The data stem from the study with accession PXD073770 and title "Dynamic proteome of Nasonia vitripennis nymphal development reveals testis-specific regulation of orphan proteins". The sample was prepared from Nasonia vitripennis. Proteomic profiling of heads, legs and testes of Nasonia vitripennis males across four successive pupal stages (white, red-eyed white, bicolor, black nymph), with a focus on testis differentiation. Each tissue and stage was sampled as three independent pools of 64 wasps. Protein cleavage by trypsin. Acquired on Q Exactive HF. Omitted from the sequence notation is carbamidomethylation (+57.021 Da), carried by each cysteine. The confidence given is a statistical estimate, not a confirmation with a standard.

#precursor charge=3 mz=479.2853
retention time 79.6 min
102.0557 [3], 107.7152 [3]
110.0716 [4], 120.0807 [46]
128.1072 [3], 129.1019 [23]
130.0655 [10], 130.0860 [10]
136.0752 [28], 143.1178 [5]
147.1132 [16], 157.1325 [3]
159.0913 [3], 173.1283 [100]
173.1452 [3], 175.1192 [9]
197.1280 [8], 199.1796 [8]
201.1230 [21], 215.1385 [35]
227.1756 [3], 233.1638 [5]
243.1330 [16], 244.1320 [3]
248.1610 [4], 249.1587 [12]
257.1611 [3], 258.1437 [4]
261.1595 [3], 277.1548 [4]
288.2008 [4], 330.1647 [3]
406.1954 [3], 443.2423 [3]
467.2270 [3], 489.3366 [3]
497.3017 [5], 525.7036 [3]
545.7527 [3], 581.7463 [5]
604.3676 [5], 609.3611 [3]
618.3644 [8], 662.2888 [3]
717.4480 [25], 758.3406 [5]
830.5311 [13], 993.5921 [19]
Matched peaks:
102.0557,imm. E
129.1019,y1-H2O+
130.0860,y1-NH3+
136.0752,imm. Y
147.1132,y1+
173.1283,a2+
197.1280,int(LT-H2O)
199.1796,int(IL-CO)
201.1230,b2+
215.1385,int(LT)
227.1756,int(IL)
243.1330,int(IE)
248.1610,y2+
249.1587,int(IY-CO)
277.1548,int(IY)
330.1647,b3+
406.1954,int(EIY)
443.2423,b4+
489.3366,y4+
497.3017,y8++
604.3676,y5+
609.3611,y10-H2O++
618.3644,y10++
717.4480,y6+
830.5311,y7+
993.5921,y8+
Proposed peptide: SIEIYILDKLTK (secure)
Mods: none; Monoisotopic mass: 1434.8334 Da; Error: +0.5 ppm; Share of listed intensity explained: 74%; Species: Nasonia vitripennis; Precursor neutral mass: 1434.834 Da